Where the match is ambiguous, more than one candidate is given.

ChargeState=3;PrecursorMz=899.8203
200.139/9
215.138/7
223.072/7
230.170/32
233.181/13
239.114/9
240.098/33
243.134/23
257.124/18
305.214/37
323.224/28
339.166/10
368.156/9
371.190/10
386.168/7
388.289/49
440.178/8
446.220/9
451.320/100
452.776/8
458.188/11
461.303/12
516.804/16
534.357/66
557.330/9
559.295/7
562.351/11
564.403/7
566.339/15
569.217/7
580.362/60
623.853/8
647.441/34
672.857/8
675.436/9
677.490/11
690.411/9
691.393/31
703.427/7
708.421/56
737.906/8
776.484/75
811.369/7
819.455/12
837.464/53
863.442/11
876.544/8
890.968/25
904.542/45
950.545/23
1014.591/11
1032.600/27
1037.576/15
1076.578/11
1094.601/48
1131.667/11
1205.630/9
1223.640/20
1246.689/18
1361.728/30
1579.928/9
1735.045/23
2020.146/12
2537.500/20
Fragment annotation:
mz,ion
451.320,y1
580.362,y2
708.421,y3
837.464,y4
950.545,y5
1037.576,y6
1094.601,y7
1223.640,y8
534.357,b2
647.441,b3
776.484,b4
904.542,b5
452.776,b5^2
1032.600,b6
516.804,b6^2
1131.667,b7
566.339,b7^2
1246.689,b8
623.853,b8^2
1361.728,b9
737.906,b10^2
562.351,y2-18
690.411,y3-18
691.393,y3-17
819.455,y4-18
1205.630,y8-18
1014.591,b6-18
557.330,b7-18^2
672.857,b9-17^2
876.544,a5
215.138,int(LE-28)
243.134,int(LE)
257.124,int(QQ)
368.156,int(EQQ-18)
371.190,int(LEQ)
386.168,int(EQQ)
458.188,int(QVDD)
675.436,int(K[+304.2071]LE)
305.214,cleaved tag
Interpretation: TK[+304.2071]LEQQVDDLEGSLEQEK[+304.2071] (high)
Formula: C103[13C]14H195N25[15N]4O42 | Monoisotopic mass: 2696.4366 Da | Matched intensity: 72% | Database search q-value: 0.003 | Observed mass: 2696.439 Da | Order not fixed by the main ion series: T1-K2

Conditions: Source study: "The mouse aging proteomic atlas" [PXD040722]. Sample source (organism): Mus musculus. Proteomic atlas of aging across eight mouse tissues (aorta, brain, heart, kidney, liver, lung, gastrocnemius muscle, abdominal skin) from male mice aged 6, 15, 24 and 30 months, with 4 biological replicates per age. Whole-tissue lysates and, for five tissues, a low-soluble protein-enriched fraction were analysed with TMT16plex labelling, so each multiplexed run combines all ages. Sample details: strain: C57BL/6J; genotype: wild type; mixed in run: ages 6, 15, 24 and 30 months. The digestion used trypsin. Data acquired on Orbitrap Fusion Lumos.